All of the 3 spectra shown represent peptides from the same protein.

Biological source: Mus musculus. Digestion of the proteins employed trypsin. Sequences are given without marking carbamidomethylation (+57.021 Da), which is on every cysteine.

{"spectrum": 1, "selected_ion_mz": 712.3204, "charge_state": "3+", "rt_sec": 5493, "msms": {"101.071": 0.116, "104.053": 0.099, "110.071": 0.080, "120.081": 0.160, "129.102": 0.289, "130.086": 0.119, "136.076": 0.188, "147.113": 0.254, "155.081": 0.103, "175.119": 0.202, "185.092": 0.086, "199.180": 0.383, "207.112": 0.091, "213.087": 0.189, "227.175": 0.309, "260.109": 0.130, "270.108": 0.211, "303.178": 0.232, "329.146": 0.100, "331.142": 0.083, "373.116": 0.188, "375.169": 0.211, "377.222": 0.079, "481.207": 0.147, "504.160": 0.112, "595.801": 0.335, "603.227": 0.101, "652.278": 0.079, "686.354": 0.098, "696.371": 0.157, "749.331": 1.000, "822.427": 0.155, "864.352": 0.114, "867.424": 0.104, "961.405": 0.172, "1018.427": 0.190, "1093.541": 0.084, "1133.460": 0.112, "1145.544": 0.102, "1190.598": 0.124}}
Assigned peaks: 749.331: y6; 199.180: a2; 227.175: b2; 129.102: y1-H2O; 147.113: y1; 375.169: y6^2; 270.108: DGP internal; 1018.427: y9; 213.087: PD internal; 373.116: DPC internal; 961.405: y8; 481.207: y8^2; 260.109: MQ internal; 130.086: y1-NH3; 101.071: imm Q; 864.352: y7; 504.160: PCDM internal; 1133.460: y10; 155.081: GP internal; 603.227: PCDMV internal; 329.146: QAE internal; 104.053: imm M; 686.354: b6; 185.092: PD-CO internal; 331.142: MQA internal; 652.278: y5; 377.222: y3
Candidate sequences: {"LLMQAEQTSDGPDPCDMVK": "99%"}

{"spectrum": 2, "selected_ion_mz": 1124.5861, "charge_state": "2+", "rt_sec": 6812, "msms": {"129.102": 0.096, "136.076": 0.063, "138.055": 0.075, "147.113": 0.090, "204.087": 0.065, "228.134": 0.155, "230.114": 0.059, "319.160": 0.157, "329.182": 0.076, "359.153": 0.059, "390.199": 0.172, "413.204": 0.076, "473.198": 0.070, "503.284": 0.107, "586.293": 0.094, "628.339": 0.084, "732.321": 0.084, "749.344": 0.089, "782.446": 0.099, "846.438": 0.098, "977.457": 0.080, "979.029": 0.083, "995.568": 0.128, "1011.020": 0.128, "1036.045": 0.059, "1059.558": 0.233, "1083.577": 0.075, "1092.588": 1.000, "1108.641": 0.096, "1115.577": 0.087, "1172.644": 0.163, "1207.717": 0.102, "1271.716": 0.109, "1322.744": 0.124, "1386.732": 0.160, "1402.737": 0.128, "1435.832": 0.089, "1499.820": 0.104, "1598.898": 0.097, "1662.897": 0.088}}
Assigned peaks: 1092.588: parent-CH4SO^2; 1059.558: y10; 390.199: y4; 1172.644: y11; 1386.732: y13; 319.160: y3; 228.134: b2; 1402.737: b12; 1011.020: y18^2; 995.568: y10-CH4SO; 1322.744: y13-CH4SO; 1271.716: y12; 503.284: y5; 1499.820: y14; 1207.717: y12-CH4SO; 782.446: y8-CH4SO; 846.438: y8; 1598.898: y15-CH4SO; 1108.641: y11-CH4SO; 129.102: y1-H2O; 147.113: y1; 749.344: b6; 1435.832: y14-CH4SO; 1662.897: y15; 1115.577: parent-H2O^2; 732.321: b6-NH3; 979.029: y18-CH4SO^2; 977.457: b8; 329.182: b3; 473.198: NTQE internal; 136.076: imm Y; 359.153: TQE internal; 230.114: TQ internal
Candidate sequences: {"INTQEYLDVLGRPM[Oxidation]VLAGDK": "99%"}

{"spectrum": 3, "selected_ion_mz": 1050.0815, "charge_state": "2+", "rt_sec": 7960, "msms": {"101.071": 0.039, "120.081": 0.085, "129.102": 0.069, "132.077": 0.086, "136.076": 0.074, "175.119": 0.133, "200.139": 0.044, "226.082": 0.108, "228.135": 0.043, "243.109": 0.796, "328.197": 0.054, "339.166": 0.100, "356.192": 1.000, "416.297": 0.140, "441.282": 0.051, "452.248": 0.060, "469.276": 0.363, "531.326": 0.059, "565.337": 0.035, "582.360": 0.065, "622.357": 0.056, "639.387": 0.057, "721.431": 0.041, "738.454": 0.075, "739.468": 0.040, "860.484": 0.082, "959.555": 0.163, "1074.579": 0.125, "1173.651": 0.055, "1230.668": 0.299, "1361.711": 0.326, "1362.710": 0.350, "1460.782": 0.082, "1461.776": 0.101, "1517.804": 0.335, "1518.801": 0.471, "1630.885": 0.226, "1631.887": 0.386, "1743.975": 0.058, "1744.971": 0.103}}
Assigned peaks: 356.192: b3; 243.109: b2; 1518.801: y14 isotope; 1631.887: y15 isotope; 469.276: b4; 1362.710: y12 isotope; 1517.804: y14; 1361.711: y12; 1230.668: y11; 1630.885: y15; 959.555: y8; 416.297: y3; 175.119: y1; 1074.579: y9; 226.082: b2-NH3; 1744.971: y16 isotope; 1461.776: y13 isotope; 339.166: b3-NH3; 860.484: y7; 1460.782: y13; 738.454: b7; 582.360: b5; 452.248: b4-NH3; 531.326: y4; 1743.975: y16; 639.387: b6; 622.357: b6-NH3; 1173.651: y10; 328.197: a3; 441.282: a4; 721.431: b7-NH3; 101.071: imm Q; 565.337: b5-NH3
Candidate sequences: {"NQLILGVMGVDVSLEDIKR": "99%"}

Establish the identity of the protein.
Voltage-dependent calcium channel subunit alpha-2/delta-1 (Cacna2d1, O08532).

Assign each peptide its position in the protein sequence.
INTQEYLDVLGRPMVLAGDK (421-440), NQLILGVMGVDVSLEDIKR (481-499), LLMQAEQTSDGPDPCDMVK (1030-1048).

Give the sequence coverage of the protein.
Residues covered: 58; residues in the protein: 1103; coverage: 5%.